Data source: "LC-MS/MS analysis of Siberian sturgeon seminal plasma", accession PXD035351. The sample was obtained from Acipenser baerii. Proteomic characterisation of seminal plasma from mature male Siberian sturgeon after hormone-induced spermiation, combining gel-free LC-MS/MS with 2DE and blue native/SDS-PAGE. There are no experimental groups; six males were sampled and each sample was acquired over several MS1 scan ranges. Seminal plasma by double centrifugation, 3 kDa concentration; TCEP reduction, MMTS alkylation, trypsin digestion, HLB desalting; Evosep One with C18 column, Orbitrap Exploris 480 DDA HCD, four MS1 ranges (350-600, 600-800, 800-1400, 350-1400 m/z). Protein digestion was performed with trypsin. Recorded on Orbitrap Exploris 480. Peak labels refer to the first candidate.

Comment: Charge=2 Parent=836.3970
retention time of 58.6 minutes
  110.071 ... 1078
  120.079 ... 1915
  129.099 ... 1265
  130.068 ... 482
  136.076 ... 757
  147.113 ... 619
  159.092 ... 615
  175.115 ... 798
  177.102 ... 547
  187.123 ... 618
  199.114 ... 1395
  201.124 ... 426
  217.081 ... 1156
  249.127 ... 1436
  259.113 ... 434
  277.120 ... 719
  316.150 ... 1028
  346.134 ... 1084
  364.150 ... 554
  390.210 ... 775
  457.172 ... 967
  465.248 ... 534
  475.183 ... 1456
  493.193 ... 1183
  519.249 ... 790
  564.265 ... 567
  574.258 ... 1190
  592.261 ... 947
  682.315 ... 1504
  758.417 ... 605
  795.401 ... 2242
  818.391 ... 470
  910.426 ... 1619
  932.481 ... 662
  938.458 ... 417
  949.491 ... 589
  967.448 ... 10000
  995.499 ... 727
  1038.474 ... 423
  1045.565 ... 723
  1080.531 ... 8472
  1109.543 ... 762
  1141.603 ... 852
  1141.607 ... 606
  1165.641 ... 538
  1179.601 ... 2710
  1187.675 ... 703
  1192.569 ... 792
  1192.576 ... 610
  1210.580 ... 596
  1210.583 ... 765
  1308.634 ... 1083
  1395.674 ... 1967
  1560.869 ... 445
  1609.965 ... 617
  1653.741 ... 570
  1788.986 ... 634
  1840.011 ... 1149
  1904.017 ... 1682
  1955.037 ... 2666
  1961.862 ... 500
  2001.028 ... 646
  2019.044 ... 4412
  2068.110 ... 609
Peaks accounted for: 390.210 y3; 519.249 y4; 682.315 y5; 795.401 y6; 910.426 y7; 967.448 y8; 1080.531 y9; 1179.601 y10; 1308.634 y11; 1395.674 y12; 277.120 b2; 364.150 b3; 493.193 b4; 592.261 b5; 475.183 b4-H2O; 564.265 a5; 217.081 int SE; 316.150 int SEV; 120.079 imm(F); 136.076 imm(Y)
Assignment: EFSEVLGDLYESQR
Posterior probability: 0.99
Modified residues: none
Elemental formula: C73H110N18O27
Precursor mass error: +0.4 ppm
Matched intensity: 52%
Cleavages seen: 10 of 13
Observed mass: 1670.779 Da
Cleavage: one end was not made by the enzyme
Residues whose order the peaks leave open: E1-F2, S12-R14